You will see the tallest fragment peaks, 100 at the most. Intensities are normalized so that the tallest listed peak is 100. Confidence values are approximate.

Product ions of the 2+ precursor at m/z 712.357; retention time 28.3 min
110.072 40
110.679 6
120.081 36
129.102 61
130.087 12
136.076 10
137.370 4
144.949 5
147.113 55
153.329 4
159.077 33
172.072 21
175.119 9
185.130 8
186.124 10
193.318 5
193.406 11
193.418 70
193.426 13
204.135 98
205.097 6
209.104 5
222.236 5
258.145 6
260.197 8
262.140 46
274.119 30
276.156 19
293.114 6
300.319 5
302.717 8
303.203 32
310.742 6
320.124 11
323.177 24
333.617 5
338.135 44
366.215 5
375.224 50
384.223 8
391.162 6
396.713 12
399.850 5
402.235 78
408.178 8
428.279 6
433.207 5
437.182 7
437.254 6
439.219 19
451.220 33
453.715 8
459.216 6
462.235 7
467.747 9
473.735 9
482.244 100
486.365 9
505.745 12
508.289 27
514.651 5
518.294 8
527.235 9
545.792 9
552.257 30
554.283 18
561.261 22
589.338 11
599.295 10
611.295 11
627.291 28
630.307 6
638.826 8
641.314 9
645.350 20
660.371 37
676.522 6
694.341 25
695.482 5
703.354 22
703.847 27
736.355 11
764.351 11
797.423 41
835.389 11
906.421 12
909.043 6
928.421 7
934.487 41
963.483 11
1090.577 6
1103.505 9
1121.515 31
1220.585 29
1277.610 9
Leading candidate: FGQ[Deamidated]GVHHAASQVGK
Match confidence: 99%
Modified residues: deamidation on Q3
Formula: C62H94N20O19
Theoretical neutral mass: 1422.7004 Da
Intensity explained: 45%
Backbone bonds with an ion: 12 of 13
Peak annotations: 147.113 is y1, 204.135 is y2, 303.203 is y3, 518.294 is y5, 589.338 is y6, 660.371 is y7, 797.423 is y8, 934.487 is y9, 467.747 is y9^2, 1090.577 is y11, 545.792 is y11^2, 638.826 is y13^2, 205.097 is b2, 391.162 is b4, 627.291 is b6, 764.351 is b7, 835.389 is b8, 906.421 is b9, 453.715 is b9^2, 1121.515 is b11, 561.261 is b11^2, 1220.585 is b12, 1277.610 is b13, 129.102 is y1-H2O, 130.087 is y1-NH3, 186.124 is y2-H2O, 1103.505 is b11-H2O, 552.257 is b11-H2O^2, 630.307 is b13-H2O^2, 599.295 is a6, 736.355 is a7, 703.354 is parent-H2O^2, 703.847 is parent-NH3^2, 110.072 is imm. H, 120.081 is imm. F

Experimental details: The sample material stems from Homo sapiens. The sample: material: saliva; clinical group: healthy; fraction: 7. Proteins were digested with trypsin. Dissociation method: HCD.